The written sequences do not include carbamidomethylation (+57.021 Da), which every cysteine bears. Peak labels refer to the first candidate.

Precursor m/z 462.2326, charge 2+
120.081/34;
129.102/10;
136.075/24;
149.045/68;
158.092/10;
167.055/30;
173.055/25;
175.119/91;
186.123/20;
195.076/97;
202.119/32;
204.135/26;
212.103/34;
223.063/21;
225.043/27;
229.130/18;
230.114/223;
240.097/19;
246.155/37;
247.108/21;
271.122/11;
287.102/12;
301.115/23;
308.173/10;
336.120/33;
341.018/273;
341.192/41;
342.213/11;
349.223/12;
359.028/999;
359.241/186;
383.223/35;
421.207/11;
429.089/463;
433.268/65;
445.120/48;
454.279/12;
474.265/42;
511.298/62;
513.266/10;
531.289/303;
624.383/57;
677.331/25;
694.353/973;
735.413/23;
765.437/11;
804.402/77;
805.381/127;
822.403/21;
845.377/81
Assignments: 175.119 = y1, 246.155 = y2, 359.241 = y3, 474.265 = y4, 531.289 = y5, 694.353 = y6, 822.403 = y7, 230.114 = b2, 158.092 = y1-NH3, 229.130 = y2-NH3, 342.213 = y3-NH3, 677.331 = y6-NH3, 804.402 = y7-H2O, 805.381 = y7-NH3, 212.103 = b2-H2O, 202.119 = a2, 173.055 = int GD, 336.120 = int YGD, 136.075 = immonium Y
Likeliest peptide: TQYGDLAR
Certainty: firm
Precursor mass error: -0.2 ppm
Neutral mass: 922.451 Da

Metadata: The study covers Spodoptera frugiperda and Trichoplusia ni. The sample: strain: High Five; material: cells; extract: tryptic peptides, high pH reversed-phase prefractionated; method: MaxQuant Andromeda peak list, HCD FTMS. The peptides result from digestion with trypsin. The software merged each recognised isotope cluster into one peak at charge 1.